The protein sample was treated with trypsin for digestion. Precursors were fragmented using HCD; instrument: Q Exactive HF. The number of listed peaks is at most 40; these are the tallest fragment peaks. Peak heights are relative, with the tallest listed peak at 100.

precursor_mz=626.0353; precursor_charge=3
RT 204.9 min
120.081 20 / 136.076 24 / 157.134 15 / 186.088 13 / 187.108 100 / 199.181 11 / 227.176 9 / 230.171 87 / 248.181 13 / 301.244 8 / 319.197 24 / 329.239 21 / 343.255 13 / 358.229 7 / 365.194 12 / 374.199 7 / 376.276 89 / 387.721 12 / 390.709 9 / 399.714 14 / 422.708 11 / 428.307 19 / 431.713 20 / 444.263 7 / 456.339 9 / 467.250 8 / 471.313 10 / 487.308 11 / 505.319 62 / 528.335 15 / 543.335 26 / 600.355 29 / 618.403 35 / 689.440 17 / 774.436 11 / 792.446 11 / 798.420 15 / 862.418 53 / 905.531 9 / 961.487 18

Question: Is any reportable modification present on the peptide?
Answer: Yes, namely a TMT 6/10/11-plex tag on the N-terminus, oxidation on M5 and a TMT 6/10/11-plex tag on K13.

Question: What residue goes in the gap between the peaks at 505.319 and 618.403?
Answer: Delta = 113.084; match: leucine or isoleucine (L/I) (residue mass 113.084).

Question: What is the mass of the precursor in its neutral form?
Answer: In daltons, 1875.084, from (m/z − 1.00728) × 3.

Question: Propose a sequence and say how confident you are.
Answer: (+229.16)-VVDGM(+15.99)DVLLAIEK(+229.16)
P(correct): 99%

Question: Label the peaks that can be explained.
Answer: int LL-28 (199.181); int LL (227.176); tag ion (230.171); a1 (301.244); b1 (329.239); y1 (376.276); b2 (428.307); y2-18 (487.308); y2 (505.319); b3 (543.335); b4 (600.355); y3 (618.403); y4 (689.440); y12^2+ (774.436); b6-64 (798.420); b6 (862.418); b7 (961.487)

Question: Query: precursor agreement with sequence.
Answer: Against the calculated m/z of 626.0337, the error is +2.5 ppm.

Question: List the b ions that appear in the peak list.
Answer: b1, b2, b3, b4, b6 and b7.